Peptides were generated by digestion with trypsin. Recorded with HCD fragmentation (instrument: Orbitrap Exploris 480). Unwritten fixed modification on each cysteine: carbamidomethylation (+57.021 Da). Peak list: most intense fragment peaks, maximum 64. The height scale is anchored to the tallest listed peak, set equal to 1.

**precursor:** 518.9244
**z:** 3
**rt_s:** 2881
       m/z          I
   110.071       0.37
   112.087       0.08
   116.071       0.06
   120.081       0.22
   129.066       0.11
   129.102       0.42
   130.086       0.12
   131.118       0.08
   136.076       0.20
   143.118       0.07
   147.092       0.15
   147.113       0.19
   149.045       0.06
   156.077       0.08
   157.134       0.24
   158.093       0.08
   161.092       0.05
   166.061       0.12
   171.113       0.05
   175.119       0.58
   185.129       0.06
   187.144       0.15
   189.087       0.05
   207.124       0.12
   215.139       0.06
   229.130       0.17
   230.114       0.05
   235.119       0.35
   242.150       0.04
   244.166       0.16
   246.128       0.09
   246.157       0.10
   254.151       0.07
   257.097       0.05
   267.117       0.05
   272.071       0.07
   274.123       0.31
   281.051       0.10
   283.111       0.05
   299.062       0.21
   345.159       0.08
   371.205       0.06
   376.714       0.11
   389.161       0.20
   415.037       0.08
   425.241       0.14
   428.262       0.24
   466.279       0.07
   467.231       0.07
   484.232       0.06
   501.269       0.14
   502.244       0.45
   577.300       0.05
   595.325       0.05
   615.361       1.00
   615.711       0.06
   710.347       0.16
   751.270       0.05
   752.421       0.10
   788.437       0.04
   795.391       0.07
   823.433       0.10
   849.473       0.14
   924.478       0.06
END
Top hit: QCIGATTLDEYRK
Conf.: fairly confident
Competing matches: none
PTMs: only the fixed ones | Formula: C65H107N19O23S | Calculated monoisotopic mass: 1553.7508 Da | Error: +0.4 ppm | Bond coverage: 7 of 12 | Protein's organism: Dehalobacter restrictus | Cleavage: one end was not made by the enzyme | Residues whose order the peaks leave open: Q1-I3, G4-T6, Y11-R12
Peak annotations: {"y1": 147.113, "y3": 466.279, "y4": 595.325, "y5": 710.347, "y6": 823.433, "y7": 924.478, "y10^2": 577.300, "y1-H2O": 129.102, "y1-NH3": 130.086, "b2-NH3": 272.071, "R-NH3 immonium": 112.087, "Y immonium": 136.076}